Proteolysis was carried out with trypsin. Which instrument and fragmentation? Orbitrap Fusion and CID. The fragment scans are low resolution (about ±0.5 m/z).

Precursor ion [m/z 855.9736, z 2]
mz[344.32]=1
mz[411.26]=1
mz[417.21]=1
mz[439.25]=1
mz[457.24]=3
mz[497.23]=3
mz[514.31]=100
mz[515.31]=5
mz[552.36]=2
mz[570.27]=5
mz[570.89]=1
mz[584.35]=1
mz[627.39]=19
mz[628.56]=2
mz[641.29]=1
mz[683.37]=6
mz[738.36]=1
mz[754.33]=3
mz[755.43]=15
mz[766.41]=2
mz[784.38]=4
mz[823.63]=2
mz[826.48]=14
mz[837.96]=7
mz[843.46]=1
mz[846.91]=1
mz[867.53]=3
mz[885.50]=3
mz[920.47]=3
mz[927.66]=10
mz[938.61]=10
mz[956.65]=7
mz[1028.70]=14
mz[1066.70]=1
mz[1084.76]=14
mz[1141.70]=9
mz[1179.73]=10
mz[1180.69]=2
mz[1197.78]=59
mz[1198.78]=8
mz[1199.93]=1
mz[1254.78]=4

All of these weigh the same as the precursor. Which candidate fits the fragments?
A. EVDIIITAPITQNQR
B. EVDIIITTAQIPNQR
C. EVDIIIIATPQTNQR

B, namely EVDIIITTAQIPNQR. b and y ions that find a matching peak: 13 for A, 19 for B and 12 for C.

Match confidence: very high, 99%
Peak labels:
417.21 → y3
514.31 → y4
627.39 → y5
755.43 → y6
826.48 → y7
927.66 → y8
1028.70 → y9
1141.70 → y10
1254.78 → y11
457.24 → b4
570.27 → b5
683.37 → b6
784.38 → b7
885.50 → b8
956.65 → b9
1084.76 → b10
1197.78 → b11
497.23 → y4-NH3
439.25 → b4-H2O
552.36 → b5-H2O
867.53 → b8-H2O
938.61 → b9-H2O
1179.73 → b11-H2O
515.31 → y4 isotope
628.56 → y5 isotope
1198.78 → b11 isotope